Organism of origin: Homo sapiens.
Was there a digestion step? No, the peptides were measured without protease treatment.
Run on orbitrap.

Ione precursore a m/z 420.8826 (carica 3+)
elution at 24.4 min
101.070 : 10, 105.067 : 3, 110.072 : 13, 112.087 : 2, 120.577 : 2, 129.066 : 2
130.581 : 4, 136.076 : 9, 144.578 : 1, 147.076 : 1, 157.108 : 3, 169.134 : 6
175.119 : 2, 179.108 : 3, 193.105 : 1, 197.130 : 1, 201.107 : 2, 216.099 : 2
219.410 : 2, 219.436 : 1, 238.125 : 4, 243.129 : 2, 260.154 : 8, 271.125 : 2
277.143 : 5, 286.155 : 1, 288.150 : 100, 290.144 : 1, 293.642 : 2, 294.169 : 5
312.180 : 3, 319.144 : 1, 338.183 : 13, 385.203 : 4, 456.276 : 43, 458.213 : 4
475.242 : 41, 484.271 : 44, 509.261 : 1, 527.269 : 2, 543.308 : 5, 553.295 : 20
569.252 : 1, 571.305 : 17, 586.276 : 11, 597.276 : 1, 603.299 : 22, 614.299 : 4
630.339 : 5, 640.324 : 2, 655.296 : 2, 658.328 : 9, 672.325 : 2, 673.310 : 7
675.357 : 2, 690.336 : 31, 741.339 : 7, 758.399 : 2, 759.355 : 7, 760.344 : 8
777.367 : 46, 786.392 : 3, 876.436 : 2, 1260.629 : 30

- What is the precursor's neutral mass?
  1259.626 Da, obtained as 3 × (m/z − 1.00728).

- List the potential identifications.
  RMPVSSQHRY
Reliability: 0.99

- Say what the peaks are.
  - y2+, 338.183
- y3+, 475.242
- y3++, 238.125
- y4+, 603.299
- y5+, 690.336
- y6+, 777.367
- y7+, 876.436
- b2+, 288.150
- b2++, 144.578
- b3+, 385.203
- b3++, 193.105
- b4+, 484.271
- b5+, 571.305
- b5++, 286.155
- b6+, 658.328
- b7+, 786.392
- y3-NH3+, 458.213
- y4-NH3+, 586.276
- y4-NH3++, 293.642
- y5-H2O+, 672.325
- y5-NH3+, 673.310
- y6-H2O+, 759.355
- y6-NH3+, 760.344
- b2-NH3+, 271.125
- b5-H2O+, 553.295
- b6-H2O+, 640.324
- a2+, 260.154
- a4+, 456.276
- a5+, 543.308
- a6+, 630.339
- a7+, 758.399
- precursor+, 1260.629
- internal-PV-CO, 169.134
- internal-PV, 197.130
- internal-SQ, 216.099
- internal-HR, 294.169
- internal-SQHR, 509.261
- immonium Q, 101.070
- immonium H, 110.072
- immonium R-NH3, 112.087
- immonium Y, 136.076

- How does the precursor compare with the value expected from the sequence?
  The theoretical value, m/z 420.8804, yields a relative error of +5.3 ppm.

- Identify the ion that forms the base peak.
  The signal at m/z 288.150 is annotated b2+: the first 2 residues (RM), charge 1+.